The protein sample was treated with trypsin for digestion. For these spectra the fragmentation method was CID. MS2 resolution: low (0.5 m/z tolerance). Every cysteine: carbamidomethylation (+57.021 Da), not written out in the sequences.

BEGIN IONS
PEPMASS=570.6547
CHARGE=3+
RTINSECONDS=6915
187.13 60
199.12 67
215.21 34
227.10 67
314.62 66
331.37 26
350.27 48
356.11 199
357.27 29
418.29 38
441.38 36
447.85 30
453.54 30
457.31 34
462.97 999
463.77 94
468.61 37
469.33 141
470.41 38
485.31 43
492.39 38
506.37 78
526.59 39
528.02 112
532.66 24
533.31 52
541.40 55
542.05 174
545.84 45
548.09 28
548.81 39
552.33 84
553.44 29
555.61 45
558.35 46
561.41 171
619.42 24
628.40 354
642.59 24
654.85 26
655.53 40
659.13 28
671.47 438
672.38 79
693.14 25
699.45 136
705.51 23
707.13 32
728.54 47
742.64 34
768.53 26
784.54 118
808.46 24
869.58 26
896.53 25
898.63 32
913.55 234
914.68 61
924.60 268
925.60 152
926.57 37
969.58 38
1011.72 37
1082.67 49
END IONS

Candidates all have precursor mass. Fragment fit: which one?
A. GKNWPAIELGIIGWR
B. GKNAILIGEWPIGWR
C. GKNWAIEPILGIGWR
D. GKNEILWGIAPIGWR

Candidate D, GKNEILWGIAPIGWR. How many b and y ions match? 5 for A, 9 for B, 5 for C and 16 for D.

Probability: 99%
Explained peaks: [(418.29, "y3"), (506.37, "b9++"), (542.05, "b10++"), (628.40, "y5"), (655.53, "b6"), (699.45, "y6"), (768.53, "b14++"), (869.58, "y8"), (898.63, "b8"), (1011.72, "b9"), (1082.67, "b10")]